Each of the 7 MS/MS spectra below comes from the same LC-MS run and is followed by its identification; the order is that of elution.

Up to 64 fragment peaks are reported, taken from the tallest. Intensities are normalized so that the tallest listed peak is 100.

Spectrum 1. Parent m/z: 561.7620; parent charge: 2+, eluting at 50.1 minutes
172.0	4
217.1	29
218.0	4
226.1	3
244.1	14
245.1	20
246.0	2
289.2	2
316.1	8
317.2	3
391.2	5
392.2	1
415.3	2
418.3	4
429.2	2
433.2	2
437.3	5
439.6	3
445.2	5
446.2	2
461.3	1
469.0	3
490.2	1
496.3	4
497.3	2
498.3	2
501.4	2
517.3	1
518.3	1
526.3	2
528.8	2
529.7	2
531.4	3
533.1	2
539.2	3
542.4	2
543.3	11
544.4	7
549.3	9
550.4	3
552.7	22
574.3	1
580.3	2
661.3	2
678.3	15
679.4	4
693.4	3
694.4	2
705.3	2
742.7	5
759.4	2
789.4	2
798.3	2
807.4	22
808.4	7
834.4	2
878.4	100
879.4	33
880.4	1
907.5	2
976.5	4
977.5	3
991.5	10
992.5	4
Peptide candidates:
1. MLAEEMEAAK (99%)
Monoisotopic mass: 1121.5097 Da
Protein's organism: Thermaerobacillus caldiproteolyticus
Labelled peaks: 878.4 y_8, 879.4 y_8 iso1, 217.1 a_2, 552.7 parent-H2O²⁺, 807.4 y_7, 245.1 b_2, 678.3 y_6, 991.5 y_9, 549.3 y_5, 316.1 b_3, 808.4 y_7 iso1, 445.2 b_4, 992.5 y_9 iso1, 418.3 y_4, 679.4 y_6 iso1, 976.5 b_9, 496.3 y_9²⁺, 550.4 y_5 iso1, 977.5 b_9 iso1, 531.4 y_5-H2O, 439.6 y_8²⁺, 834.4 b_7, 705.3 b_6, 446.2 b_4 iso1, 289.2 y_3, 574.3 b_5

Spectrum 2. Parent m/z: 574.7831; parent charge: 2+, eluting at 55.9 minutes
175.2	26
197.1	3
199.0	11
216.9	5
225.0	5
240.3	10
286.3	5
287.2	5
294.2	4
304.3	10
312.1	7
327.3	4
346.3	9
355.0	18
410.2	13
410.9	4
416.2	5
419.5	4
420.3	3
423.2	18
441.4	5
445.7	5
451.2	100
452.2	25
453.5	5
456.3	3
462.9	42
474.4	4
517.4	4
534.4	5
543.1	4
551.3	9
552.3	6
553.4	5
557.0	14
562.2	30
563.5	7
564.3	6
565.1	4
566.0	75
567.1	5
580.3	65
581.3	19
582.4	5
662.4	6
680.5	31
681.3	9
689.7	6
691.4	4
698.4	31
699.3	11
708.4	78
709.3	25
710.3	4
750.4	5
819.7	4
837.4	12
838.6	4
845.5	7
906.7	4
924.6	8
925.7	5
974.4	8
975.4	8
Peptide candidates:
1. [Gln->pyro-Glu]-QLSEKEFER (99%)
Monoisotopic mass: 1147.5510 Da
Protein's organism: Thermaerobacillus caldiproteolyticus
Labelled peaks: 451.2 y_3, 708.4 y_5, 566.0 parent-H2O²⁺, 580.3 y_4, 462.9 y_7²⁺, 698.4 b_6, 562.2 y_4-H2O, 175.2 y_1, 709.3 y_5 iso1, 452.2 y_3 iso1, 581.3 y_4 iso1, 355.0 y_5²⁺, 423.2 b_4-H2O, 837.4 y_6, 699.3 b_6 iso1, 304.3 y_2, 551.3 b_5-H2O, 924.6 y_7, 974.4 b_8, 312.1 b_3, 845.5 b_7, 925.7 y_7 iso1, 286.3 y_2-H2O, 225.0 b_2, 691.4 y_5-NH3, 838.6 y_6 iso1, 294.2 b_3-H2O, 197.1 a_2

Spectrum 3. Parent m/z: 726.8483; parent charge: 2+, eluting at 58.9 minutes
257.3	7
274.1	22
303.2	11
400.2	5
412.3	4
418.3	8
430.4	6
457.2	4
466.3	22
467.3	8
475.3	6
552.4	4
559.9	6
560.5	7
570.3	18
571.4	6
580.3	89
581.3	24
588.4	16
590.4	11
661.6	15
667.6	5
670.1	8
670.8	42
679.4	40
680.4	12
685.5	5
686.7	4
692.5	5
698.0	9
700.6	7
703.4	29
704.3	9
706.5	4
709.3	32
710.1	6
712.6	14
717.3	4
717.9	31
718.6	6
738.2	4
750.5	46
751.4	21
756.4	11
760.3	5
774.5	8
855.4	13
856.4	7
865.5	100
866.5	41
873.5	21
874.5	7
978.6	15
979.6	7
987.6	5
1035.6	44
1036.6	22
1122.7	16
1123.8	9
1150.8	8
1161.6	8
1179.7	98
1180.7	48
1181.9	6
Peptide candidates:
1. LC[Carbamidomethyl]GSGLDAVNYGAR (99%)
Monoisotopic mass: 1451.6827 Da
Protein's organism: Thermaerobacillus caldiproteolyticus
Labelled peaks: 865.5 y_8, 1179.7 y_12, 580.3 y_5, 1180.7 y_12 iso1, 750.5 y_7, 1035.6 y_10, 670.8 y_13²⁺, 866.5 y_8 iso1, 679.4 y_6, 717.9 parent-H2O²⁺, 703.4 b_7, 581.3 y_5 iso1, 274.1 b_2, 466.3 y_4, 1036.6 y_10 iso1, 751.4 y_7 iso1, 873.5 b_9, 570.3 b_6-H2O, 588.4 b_6, 1122.7 y_11, 978.6 y_9, 855.4 b_9-H2O, 680.4 y_6 iso1, 303.2 y_3 or a_3, 590.4 y_12²⁺, 756.4 b_8-H2O, 704.3 b_7 iso1, 1123.8 y_11 iso1, 467.3 y_4 iso1, 418.3 b_4, 774.5 b_8, 1161.6 y_12-H2O, 856.4 b_9-H2O iso1, 979.6 y_9 iso1, 874.5 b_9 iso1, 475.3 b_5, 400.2 b_4-H2O, 987.6 b_10, 685.5 b_7-H2O, 457.2 b_5-H2O

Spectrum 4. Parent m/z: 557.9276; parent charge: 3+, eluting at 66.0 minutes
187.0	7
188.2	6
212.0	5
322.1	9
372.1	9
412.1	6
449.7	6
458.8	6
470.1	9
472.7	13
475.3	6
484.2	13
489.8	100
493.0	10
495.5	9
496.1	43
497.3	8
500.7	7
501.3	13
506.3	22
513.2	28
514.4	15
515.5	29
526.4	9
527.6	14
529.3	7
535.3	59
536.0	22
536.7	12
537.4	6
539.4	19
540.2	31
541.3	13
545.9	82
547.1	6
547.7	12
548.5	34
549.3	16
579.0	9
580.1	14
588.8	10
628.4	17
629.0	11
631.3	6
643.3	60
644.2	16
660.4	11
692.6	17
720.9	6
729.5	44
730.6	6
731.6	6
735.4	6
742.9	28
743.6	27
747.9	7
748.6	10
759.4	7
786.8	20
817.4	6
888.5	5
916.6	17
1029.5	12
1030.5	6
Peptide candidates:
1. TIYHAGDTGLFSDM[Oxidation]K (90%)
Monoisotopic mass: 1670.7610 Da
Protein's organism: Thermaerobacillus caldiproteolyticus
Labelled peaks: 643.3 y_5 or b_6, 729.5 y_13²⁺, 496.1 y_4, 515.5 b_10²⁺ or y_9²⁺, 506.3 b_10-H2O²⁺ or y_9-H2O²⁺, 1029.5 y_9 or b_10, 588.8 b_11²⁺, 322.1 b_6²⁺ or y_5²⁺, 497.3 y_4 iso1, 458.8 b_9²⁺

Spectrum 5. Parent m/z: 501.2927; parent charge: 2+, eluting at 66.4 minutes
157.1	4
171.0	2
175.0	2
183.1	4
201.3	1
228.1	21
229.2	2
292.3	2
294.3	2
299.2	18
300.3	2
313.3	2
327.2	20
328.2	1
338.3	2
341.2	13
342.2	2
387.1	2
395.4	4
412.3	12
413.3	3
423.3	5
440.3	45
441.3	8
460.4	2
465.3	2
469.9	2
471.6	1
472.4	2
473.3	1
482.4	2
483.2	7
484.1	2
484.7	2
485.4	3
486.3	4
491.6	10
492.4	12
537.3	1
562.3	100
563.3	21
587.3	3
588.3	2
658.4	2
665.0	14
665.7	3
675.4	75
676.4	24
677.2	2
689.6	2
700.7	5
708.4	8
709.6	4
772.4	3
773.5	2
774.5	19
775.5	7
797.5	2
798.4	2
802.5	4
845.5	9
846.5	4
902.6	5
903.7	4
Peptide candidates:
1. VGAVLPGNFK (99%)
Monoisotopic mass: 1000.5706 Da
Protein's organism: Thermaerobacillus caldiproteolyticus
Labelled peaks: 562.3 y_5, 675.4 y_6, 440.3 b_5, 676.4 y_6 iso1, 228.1 b_3, 563.3 y_5 iso1, 327.2 b_4, 774.5 y_7, 299.2 a_4, 492.4 parent-H2O²⁺, 412.3 a_5, 845.5 y_8, 708.4 b_8, 441.3 b_5 iso1, 775.5 y_7 iso1, 902.6 y_9, 157.1 b_2, 846.5 y_8 iso1, 709.6 b_8 iso1, 294.3 y_2, 658.4 y_6-NH3, 465.3 y_4, 537.3 b_6

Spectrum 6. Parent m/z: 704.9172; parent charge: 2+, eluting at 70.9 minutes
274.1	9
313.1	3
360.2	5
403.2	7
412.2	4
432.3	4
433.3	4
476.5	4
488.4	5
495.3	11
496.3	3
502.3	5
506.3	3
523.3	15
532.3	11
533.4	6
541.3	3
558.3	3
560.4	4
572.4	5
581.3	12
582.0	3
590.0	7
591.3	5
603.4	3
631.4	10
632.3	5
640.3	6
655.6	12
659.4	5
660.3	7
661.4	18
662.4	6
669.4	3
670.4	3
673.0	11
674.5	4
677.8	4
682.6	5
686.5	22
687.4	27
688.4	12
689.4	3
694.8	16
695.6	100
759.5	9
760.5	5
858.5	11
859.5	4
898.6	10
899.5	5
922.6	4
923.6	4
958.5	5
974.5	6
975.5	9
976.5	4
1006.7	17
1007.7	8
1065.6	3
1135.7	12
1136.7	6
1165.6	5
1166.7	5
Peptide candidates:
1. IQLRPVAIDEVR (90%)
Monoisotopic mass: 1407.8198 Da
Protein's organism: Thermaerobacillus caldiproteolyticus
Labelled peaks: 695.6 parent-H2O²⁺, 1006.7 b_9, 1135.7 b_10, 898.6 y_8, 631.4 y_5, 274.1 y_2, 1007.7 b_9 iso1, 403.2 y_3, 1136.7 b_10 iso1, 591.3 b_5-NH3, 632.3 y_5 iso1, 899.5 y_8 iso1

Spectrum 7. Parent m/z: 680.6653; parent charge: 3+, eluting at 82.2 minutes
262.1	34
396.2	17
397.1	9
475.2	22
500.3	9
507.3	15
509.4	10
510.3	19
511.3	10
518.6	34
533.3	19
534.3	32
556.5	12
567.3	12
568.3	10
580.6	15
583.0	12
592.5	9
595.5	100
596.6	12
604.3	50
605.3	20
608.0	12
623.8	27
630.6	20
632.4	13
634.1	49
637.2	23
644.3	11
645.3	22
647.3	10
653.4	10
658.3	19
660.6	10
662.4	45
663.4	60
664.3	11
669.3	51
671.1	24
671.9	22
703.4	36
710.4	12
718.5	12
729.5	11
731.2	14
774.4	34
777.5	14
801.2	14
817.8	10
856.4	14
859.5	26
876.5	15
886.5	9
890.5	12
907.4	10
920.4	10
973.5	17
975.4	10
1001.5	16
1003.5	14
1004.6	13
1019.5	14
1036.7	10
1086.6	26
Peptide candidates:
1. GGSFQQTAVENFAVESNVR (99%)
Monoisotopic mass: 2038.9708 Da
Protein's organism: Thermaerobacillus caldiproteolyticus
Labelled peaks: 669.3 b_13²⁺, 604.3 y_5, 634.1 b_12²⁺, 703.4 y_6, 774.4 y_7, 518.6 y_9²⁺, 475.2 y_4, 876.5 b_9, 777.5 b_8, 632.4 y_11²⁺, 583.0 y_10²⁺, 718.5 y_13²⁺

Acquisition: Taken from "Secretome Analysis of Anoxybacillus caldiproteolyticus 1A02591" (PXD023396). Sample from Thermaerobacillus caldiproteolyticus. Secreted proteases of a thermophilic deep-sea hydrothermal vent bacterium were surveyed to understand its role in organic nitrogen degradation. The strain was grown in casein medium and the culture supernatant proteome was analysed in a single run. The sample: strain: 1A02591; material: culture supernatant (secretome); medium: casein medium (0.3% casein, 0.2% yeast extract, artificial seawater, pH 7.5); time: 12 h growth at 55°C; extract: TCA/acetone precipitated proteins, trypsin digest; genome: JAEILW000000000. Proteins were proteolysed with trypsin. How were the spectra acquired? On LTQ Orbitrap Elite, using CID. Fragment tolerance: 0.5 m/z.